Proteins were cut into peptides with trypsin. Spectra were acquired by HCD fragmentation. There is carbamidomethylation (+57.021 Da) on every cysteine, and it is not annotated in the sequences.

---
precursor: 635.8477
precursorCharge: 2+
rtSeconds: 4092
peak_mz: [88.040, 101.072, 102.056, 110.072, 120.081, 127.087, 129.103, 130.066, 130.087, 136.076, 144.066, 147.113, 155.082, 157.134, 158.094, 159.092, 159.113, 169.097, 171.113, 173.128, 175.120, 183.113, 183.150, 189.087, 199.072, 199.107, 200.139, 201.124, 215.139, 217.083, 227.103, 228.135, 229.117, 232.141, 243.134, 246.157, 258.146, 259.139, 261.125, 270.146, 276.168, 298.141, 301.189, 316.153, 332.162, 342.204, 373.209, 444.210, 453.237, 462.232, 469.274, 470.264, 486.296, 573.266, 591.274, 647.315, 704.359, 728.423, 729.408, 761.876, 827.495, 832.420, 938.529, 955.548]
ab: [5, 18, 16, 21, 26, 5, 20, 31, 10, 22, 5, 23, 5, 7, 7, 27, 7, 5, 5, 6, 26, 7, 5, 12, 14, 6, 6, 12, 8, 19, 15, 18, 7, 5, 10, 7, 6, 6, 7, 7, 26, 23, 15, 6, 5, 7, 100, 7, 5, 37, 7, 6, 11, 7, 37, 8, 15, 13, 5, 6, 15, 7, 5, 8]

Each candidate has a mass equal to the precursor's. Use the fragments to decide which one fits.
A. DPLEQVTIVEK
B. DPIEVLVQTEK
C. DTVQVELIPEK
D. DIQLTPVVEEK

Choice C, DTVQVELIPEK. b and y ions that find a matching peak: 1 for A, 1 for B, 9 for C and 3 for D.

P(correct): 99%
Interpreted peaks: y1 (147.113) | y3 (373.209) | y4 (486.296) | y6 (728.423) | y7 (827.495) | y8 (955.548) | b2 (217.083) | b3 (316.153) | b4 (444.210) | y1-H2O (129.103) | y1-NH3 (130.087) | y2-H2O (258.146) | y8-NH3 (938.529) | b2-H2O (199.072) | b3-H2O (298.141) | a1 (88.040) | a2 (189.087) | int(VEL) (342.204) | int(QVEL) (470.264) | Q immonium (101.072) | E immonium (102.056)
Apparently also in the isolation window: YPALHKPENQDIDWGALEGETR [z=4] - y1 (175.120) | b2 (261.125) | y2 (276.168) | b3 (332.162) | y4 (462.232) | y5 (591.274) | y6 (704.359) | y8 (832.420)